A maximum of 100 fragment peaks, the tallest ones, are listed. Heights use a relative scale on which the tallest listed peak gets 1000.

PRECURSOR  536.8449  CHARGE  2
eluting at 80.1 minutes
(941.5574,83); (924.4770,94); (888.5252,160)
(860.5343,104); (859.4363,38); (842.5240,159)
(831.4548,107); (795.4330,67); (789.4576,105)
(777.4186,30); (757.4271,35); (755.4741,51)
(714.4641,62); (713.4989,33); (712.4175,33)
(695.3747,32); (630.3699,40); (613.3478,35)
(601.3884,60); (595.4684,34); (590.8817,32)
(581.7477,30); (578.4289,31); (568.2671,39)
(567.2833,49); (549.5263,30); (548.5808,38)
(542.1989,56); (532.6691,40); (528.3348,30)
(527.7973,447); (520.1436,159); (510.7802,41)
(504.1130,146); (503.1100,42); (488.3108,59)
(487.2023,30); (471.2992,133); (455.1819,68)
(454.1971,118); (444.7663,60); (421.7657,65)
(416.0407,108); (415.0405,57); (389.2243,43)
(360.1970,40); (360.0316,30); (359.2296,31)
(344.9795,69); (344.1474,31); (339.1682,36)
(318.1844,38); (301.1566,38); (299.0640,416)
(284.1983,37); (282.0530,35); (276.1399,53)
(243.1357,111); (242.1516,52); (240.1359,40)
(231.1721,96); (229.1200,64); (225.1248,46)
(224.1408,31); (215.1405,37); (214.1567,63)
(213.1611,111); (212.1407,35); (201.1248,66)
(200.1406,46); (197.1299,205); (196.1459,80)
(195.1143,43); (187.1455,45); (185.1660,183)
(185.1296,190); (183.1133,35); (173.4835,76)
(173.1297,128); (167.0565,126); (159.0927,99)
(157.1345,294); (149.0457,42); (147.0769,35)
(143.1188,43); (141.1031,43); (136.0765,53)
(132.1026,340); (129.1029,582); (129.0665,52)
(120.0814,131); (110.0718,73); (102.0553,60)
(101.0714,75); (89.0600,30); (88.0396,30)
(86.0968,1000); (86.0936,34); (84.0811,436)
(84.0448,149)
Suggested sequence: VLM(ox)KILQVL - very strong
Modifications: oxidation on M3; Chemical formula: C50H93N11O12S; Monoisotopic mass: 1071.6726 Da; Share of listed intensity explained: 32%; Bonds covered: 5 of 8; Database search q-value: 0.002; Protein: Golgi-specific brefeldin A-resistance guanine nucleotide exchange factor 1 (GBF1, Q92538); Protein positions: 132-140; Precursor neutral mass: 1071.675 Da; Order taken from the database: V1-L2, K4-L6
Ions assigned:
mz,ion
84.0448,imm Q-NH3
84.0811,imm K-NH3
86.0968,imm L/I
101.0714,imm Q
132.1026,y1+
185.1660,a2+
213.1611,b2+
231.1721,y2+
359.2296,y3+
360.1970,b3+
389.2243,internal-LM(ox)K
421.7657,b7++
471.2992,b8++
528.3348,parent-NH3++
713.4989,y6+
714.4641,b6+
842.5240,b7+
860.5343,y7+

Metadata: Biological source: Homo sapiens. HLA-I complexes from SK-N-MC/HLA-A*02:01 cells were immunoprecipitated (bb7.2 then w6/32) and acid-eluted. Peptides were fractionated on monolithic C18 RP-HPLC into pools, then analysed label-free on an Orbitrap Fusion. Conditions of this sample: run type: fraction series; strain: SK-N-MC expressing HLA-A*02:01; material: cells; health: Ewing sarcoma; treatment: interferon gamma; dose: 100 IU/mL; time: 24 h; extract: HLA class I peptides (bb7.2 immunoprecipitation); fraction: 3. The spectra come from peptides that were not subjected to protease digestion. MS/MS on Orbitrap Fusion, fragmentation by HCD.